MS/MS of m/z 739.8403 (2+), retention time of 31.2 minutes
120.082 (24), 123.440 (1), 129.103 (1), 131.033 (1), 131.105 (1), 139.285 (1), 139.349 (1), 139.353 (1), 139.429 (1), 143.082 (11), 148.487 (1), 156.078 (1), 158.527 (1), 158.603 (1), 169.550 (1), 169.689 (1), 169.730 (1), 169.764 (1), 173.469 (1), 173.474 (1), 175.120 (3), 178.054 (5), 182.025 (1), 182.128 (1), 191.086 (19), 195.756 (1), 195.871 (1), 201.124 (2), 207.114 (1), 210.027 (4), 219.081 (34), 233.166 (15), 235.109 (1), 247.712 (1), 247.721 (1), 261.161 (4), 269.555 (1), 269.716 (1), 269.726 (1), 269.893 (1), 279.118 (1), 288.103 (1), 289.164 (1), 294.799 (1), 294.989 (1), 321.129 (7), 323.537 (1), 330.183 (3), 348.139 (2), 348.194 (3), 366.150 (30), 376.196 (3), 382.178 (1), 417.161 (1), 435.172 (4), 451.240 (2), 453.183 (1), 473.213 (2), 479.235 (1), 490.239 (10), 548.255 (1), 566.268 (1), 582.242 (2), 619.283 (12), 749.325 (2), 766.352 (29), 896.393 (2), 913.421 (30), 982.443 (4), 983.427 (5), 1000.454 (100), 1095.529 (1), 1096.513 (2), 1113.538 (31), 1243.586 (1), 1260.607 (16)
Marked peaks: [(175.120, "y1 +R"), (289.164, "y2 +N"), (376.196, "y3 +S"), (490.239, "y4 +N"), (619.283, "y5 +E"), (766.352, "y6 +F"), (913.421, "y7 +F"), (1000.454, "y8 +S"), (1113.538, "y9 +I"), (1260.607, "y10 +F"), (219.081, "b2 +SM"), (366.150, "b3 +F"), (479.235, "b4 +I"), (566.268, "b5 +S"), (473.213, "y4-NH3"), (749.325, "y6-NH3"), (896.393, "y7-NH3"), (982.443, "y8-H2O"), (983.427, "y8-NH3"), (1095.529, "y9-H2O"), (1096.513, "y9-NH3"), (1243.586, "y10-NH3"), (348.139, "b3-H2O"), (548.255, "b5-H2O"), (191.086, "a2"), (451.240, "a4"), (201.124, "int IS"), (207.114, "int SF-CO"), (233.166, "int FI-CO"), (235.109, "int SF"), (261.161, "int FI"), (279.118, "int MF"), (330.183, "int FIS-H2O"), (348.194, "int FIS"), (382.178, "int SFF"), (120.082, "Imm-F")]
Peptide call: SMFISFFENSNR (confidence 0.99)
Monoisotopic mass: 1477.6660 Da | Error: +0.0 ppm | Cleavages seen: 10 of 11 | Stretches of unproven order: S1-M2

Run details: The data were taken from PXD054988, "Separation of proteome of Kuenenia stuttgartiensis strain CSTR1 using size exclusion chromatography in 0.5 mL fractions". The sample analysed here came from Candidatus Kuenenia stuttgartensis. The sample: run type: fraction series; strain: CSTR1; material: cell extract; extract: size exclusion fraction F18 (0.5 mL); fraction: F18. The proteins underwent trypsin digestion. Data were collected with HCD fragmentation on Orbitrap Fusion.